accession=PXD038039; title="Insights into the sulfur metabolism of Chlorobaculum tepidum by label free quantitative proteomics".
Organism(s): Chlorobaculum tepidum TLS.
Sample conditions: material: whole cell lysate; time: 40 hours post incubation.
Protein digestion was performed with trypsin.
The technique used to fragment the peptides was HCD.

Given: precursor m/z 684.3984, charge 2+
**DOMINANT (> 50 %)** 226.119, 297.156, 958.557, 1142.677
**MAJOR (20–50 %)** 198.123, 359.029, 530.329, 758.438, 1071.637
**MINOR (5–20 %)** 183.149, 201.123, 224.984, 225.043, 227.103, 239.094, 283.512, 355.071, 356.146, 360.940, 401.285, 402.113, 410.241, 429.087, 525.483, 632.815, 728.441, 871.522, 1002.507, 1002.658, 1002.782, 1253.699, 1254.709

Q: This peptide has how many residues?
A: It has 12 residues.

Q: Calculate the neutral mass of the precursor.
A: From (m/z − 1.00728) × 2 we get 1366.782 Da.

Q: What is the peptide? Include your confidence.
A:
1. PQAISLLDELLR (0.99)

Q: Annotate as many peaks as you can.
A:
198.123,a(2)
201.123,internal-IS
226.119,b(2)
297.156,b(3)
401.285,y(3)
410.241,b(4)
530.329,y(4)
758.438,y(6)
871.522,y(7)
958.557,y(8)
1071.637,y(9)
1142.677,y(10)
1253.699,y(11)-NH3
1254.709,y(11)-NH3 iso1

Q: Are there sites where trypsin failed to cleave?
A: Zero missed sites.

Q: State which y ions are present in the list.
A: y3, y4, y6, y7, y8, y9 and y10.

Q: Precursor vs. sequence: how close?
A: The m/z calculates to 684.3983, so the error is +0.2 ppm.

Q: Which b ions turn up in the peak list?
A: b2, b3 and b4.